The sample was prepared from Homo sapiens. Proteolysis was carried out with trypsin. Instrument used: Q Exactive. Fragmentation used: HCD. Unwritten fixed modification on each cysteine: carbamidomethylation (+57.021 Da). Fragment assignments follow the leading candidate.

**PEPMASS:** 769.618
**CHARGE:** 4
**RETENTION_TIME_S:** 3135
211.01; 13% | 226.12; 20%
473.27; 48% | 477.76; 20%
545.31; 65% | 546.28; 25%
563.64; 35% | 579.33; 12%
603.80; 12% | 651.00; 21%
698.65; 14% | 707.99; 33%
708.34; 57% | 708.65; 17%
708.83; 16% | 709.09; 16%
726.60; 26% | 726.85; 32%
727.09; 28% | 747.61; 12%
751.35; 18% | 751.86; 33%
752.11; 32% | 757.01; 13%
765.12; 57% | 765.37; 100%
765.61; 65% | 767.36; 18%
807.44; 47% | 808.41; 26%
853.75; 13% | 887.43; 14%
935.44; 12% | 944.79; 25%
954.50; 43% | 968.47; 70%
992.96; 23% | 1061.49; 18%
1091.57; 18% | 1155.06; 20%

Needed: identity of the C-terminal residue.
Residue: arginine (R).

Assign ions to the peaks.
b3-18 226.12
y7^2+ 477.76
y8^2+ 546.28
y13^3+ 563.64
y4 579.33
y9^2+ 603.80
y15^3+ 651.00
b20^3+ 707.99
y24^4+ 708.83
y24^4+ isotope 709.09
y25^4+ 726.60
y25^4+ isotope 726.85
y25^4+ 2nd isotope 727.09
y18^3+ 751.35
y26^4+ 751.86
y26^4+ isotope 752.11
b21^3+ 757.01
prec-18^4+ 765.12
prec-17^4+ 765.37
prec-17^4+ isotope 765.61
b8 767.36
y6 807.44
y21^3+ 853.75
y22^3+ 887.43
b18^2+ 935.44
y24^3+ 944.79
y7 954.50
y25^3+ 968.47
b19^2+ 992.96
b20^2+ 1061.49
y8 1091.57
y19^2+ 1155.06

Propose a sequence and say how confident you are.
ATAGDTHLGGEDFDNRLVN[Deamidated]HFVEEFKR
Match confidence: almost certain, 98%